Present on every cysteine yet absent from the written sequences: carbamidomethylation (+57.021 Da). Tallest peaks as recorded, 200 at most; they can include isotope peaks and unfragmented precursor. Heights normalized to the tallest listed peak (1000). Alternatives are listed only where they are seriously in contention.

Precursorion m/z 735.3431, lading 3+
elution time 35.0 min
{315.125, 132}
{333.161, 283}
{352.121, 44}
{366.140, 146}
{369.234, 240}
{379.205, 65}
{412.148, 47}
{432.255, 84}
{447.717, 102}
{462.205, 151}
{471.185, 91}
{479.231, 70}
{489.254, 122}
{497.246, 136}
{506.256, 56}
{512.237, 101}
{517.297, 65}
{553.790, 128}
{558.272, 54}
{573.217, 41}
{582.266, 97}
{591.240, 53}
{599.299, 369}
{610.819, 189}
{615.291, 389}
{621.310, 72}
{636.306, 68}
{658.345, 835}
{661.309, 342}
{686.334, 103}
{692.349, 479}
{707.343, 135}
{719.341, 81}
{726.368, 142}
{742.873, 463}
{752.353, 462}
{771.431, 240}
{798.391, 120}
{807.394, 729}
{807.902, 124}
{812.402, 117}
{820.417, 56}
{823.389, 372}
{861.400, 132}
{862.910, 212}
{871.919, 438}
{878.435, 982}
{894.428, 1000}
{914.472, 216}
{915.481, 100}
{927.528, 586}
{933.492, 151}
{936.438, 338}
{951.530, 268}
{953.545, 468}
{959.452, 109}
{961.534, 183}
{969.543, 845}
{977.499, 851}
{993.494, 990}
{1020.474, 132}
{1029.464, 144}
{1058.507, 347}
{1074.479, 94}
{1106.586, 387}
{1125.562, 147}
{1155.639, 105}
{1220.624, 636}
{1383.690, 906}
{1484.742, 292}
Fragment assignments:
ion	m/z
y3	379.21
y5	599.30
y6	752.35
y7	823.39
y8	894.43
y8(2+)	447.72
y9	993.49
y9(2+)	497.25
y10	1106.59
y10(2+)	553.79
y11	1220.62
y11(2+)	610.82
y12	1383.69
y12(2+)	692.35
y13	1484.74
y13(2+)	742.87
y14(2+)	807.39
y15(2+)	871.92
y16(2+)	936.44
b3	333.16
b4	462.21
b5	591.24
y5-17	582.27
y14-18(2+)	798.39
y15-18(2+)	862.91
y18-17(2+)	1020.47
y14(2+) isotope	807.90
Best hit: FGQEEETYNIVAAH[Oxidation]GYFGR (60%); or something unlisted (40%)

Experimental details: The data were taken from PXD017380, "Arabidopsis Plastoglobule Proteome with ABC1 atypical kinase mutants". The sample derives from Arabidopsis thaliana. The digesting enzyme was trypsin. The measurements were made on Q Exactive.